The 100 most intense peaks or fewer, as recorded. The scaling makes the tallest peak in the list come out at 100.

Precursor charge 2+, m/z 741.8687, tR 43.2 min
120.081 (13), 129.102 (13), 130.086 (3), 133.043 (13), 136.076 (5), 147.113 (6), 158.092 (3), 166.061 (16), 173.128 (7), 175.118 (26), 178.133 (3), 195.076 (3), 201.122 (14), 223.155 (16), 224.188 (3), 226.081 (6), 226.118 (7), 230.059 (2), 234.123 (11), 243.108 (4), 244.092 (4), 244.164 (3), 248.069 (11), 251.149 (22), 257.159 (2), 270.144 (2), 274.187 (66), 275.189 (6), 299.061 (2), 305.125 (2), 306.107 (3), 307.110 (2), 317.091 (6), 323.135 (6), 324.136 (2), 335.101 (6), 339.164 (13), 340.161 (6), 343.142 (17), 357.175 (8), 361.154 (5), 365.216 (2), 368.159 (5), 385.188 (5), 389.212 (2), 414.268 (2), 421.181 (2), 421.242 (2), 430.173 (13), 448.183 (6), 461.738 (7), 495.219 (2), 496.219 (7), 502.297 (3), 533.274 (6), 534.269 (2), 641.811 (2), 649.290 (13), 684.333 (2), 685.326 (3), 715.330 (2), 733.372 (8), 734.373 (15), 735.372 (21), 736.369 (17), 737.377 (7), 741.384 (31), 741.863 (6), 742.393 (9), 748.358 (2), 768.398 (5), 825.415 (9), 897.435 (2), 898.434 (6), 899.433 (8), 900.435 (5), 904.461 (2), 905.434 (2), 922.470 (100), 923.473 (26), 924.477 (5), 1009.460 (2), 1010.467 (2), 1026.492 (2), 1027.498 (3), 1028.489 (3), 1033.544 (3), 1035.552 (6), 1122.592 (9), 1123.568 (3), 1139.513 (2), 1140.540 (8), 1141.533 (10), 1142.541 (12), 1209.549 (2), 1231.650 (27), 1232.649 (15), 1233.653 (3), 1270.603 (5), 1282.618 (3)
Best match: LSC[+57.0215]SLPGHELDVR [0.99]
Mods: carbamidomethylation on C3 | Molecular formula: C62H103N19O21S | Monoisotopic mass: 1481.7297 Da | Bonds covered: 11 of 12 | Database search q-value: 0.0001 | Organism: Mus musculus | Precursor neutral mass: 1481.723 Da | Order not shown by the fragments: H8-E9
Annotation: 175.118 y(1)+ +R, 274.187 y(2)+ +V, 389.212 y(3)+ +D, 502.297 y(4)+ +L, 768.398 y(6)+ +HE, 825.415 y(7)+ +G, 922.470 y(8)+ +P, 461.738 y(8)++, 1035.552 y(9)+ +L, 1122.592 y(10)+ +S, 1282.618 y(11)+ +C[+57.0215], 641.811 y(11)++, 685.326 y(12)++ +S, 201.122 b(2)+ +LS, 361.154 b(3)+ +C[+57.0215], 448.183 b(4)+ +S, 1209.549 b(11)+, 158.092 y(1)-NH3+, 257.159 y(2)-NH3+, 904.461 y(8)-H2O+, 905.434 y(8)-NH3+, 343.142 b(3)-H2O+, 430.173 b(4)-H2O+, 173.128 a(2)+, 230.059 int. SC[+57.0215]-H2O, 248.069 int. SC[+57.0215], 317.091 int. SC[+57.0215]S-H2O, 335.101 int. SC[+57.0215]S, 421.181 int. PGHE, 495.219 int. HELD, 649.290 int. PGHELD, 133.043 immonium C(cam), 275.189 y(2)+ M+1, 923.473 y(8)+ M+1, 924.477 y(8)+ M+2

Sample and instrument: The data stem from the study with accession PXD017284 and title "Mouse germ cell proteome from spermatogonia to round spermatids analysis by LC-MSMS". The sample comes from Mus musculus. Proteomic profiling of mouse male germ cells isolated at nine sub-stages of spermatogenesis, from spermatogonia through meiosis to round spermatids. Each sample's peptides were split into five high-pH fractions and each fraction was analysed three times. The sample: material: male germ cells; fraction: fraction 2. Digestion of the proteins employed trypsin. Mass spectrometer: Q Exactive HF. Fragmentation method: HCD.